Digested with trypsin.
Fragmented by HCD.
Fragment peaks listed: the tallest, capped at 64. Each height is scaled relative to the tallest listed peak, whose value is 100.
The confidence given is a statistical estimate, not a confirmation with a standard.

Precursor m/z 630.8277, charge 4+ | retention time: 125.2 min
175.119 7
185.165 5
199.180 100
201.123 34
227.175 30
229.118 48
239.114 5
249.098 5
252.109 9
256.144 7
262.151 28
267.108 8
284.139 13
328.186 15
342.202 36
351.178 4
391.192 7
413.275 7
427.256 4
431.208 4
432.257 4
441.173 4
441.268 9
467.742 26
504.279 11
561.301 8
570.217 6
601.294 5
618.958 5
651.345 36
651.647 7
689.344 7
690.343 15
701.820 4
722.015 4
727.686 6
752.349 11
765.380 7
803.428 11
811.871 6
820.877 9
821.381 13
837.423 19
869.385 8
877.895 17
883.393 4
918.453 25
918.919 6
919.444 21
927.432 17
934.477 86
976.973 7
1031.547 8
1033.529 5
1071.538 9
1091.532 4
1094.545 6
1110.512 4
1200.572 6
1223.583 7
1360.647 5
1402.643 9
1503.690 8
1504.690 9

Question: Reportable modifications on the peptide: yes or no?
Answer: No modification to report.

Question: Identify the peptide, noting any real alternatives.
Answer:
* LIIDLVVNHTSDEHPWFIESR	99%

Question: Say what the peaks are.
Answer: 199.180 a2+ | 934.477 y7+ | 229.118 int. ID | 651.345 y5+ | 342.202 int. IID | 201.123 int. ID-CO | 227.175 b2+ | 262.151 y2+ | 467.742 y7++ | 837.423 y6+ | 877.895 y14++ | 927.432 y15++ | 328.186 int. DLV | 821.381 y13++ isotope | 284.139 int. PW | 504.279 y4+ | 752.349 y12++ | 441.268 int. IDLV | 252.109 int. NH | 1504.690 y12+ isotope | 1071.538 y8+ | 820.877 y13++ | 1402.643 y11+ | 267.108 int. EH | 869.385 y14-NH3++ | 1503.690 y12+ | 391.192 y3+ | 256.144 int. PW-CO | 175.119 y1+ | 651.647 y16+++ | 765.380 y19+++ | 976.973 y16++ | 689.344 y17+++ | 918.919 y15-NH3++ | 727.686 y18+++ | 1200.572 y9+ | 811.871 y13-H2O++ | 249.098 int. EH-H2O | 239.114 int. HT | 431.208 int. PWF | 441.173 int. HTSD | 351.178 int. VNH | 701.820 y11++ | 427.256 int. DLVV

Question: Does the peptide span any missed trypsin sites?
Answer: Zero.

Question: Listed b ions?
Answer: b2.

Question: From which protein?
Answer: Alpha-amylase (B9G79_07785, A0A1Z3N7P8, Bdellovibrio bacteriovorus), residues 98 to 118.

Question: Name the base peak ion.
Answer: It is a2+ at m/z 199.180: the first 2 residues (LI), charge 1+, minus CO.